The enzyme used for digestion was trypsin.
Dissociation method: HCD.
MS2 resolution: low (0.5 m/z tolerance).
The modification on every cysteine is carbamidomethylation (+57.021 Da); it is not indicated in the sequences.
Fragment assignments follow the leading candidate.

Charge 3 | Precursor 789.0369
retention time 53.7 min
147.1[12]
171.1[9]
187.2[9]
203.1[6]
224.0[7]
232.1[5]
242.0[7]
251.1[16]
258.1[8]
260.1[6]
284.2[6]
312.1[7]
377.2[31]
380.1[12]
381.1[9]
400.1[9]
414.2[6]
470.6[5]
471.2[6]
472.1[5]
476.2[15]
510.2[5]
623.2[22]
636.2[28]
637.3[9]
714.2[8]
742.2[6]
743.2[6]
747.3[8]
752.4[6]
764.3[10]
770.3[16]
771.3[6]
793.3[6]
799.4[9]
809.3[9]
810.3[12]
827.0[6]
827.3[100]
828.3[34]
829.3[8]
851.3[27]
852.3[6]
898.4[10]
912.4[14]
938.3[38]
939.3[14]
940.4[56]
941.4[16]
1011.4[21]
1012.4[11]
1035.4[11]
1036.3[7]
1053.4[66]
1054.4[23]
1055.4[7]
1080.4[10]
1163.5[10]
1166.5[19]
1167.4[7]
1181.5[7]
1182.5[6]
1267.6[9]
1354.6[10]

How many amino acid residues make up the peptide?
21 residues.

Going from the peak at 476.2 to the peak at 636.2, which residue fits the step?
gap=160.0; residue=cysteine (C) with carbamidomethylation; residue mass=160.0

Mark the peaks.
147.1	y1
251.1	b2
258.1	y2-H2O
312.1	b5^2+
377.2	y3
380.1	b3
414.2	b7^2+
470.6	b8^2+
476.2	y4
623.2	b5
636.2	y5
637.3	y5 isotope
714.2	b13^2+
747.3	y6-NH3
752.4	b6-H2O
764.3	y6
770.3	b6
771.3	b6 isotope
809.3	b7-H2O
810.3	b7-NH3
827.3	b7
828.3	b7 isotope
851.3	y7
852.3	y7 isotope
912.4	a8
938.3	y8
939.3	y8 isotope
940.4	b8
941.4	b8 isotope
1011.4	b9
1012.4	b9 isotope
1035.4	y9-H2O
1036.3	y9-H2O isotope
1053.4	y9
1054.4	y9 isotope
1166.5	y10
1167.4	y10 isotope
1181.5	b11-H2O
1267.6	y11
1354.6	y12

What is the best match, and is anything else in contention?
LHENEFGIASTLDSSQCVTEK
Posterior probability: 0.99

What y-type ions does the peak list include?
y1, y3, y4, y5, y6, y7, y8, y9, y10, y11 and y12.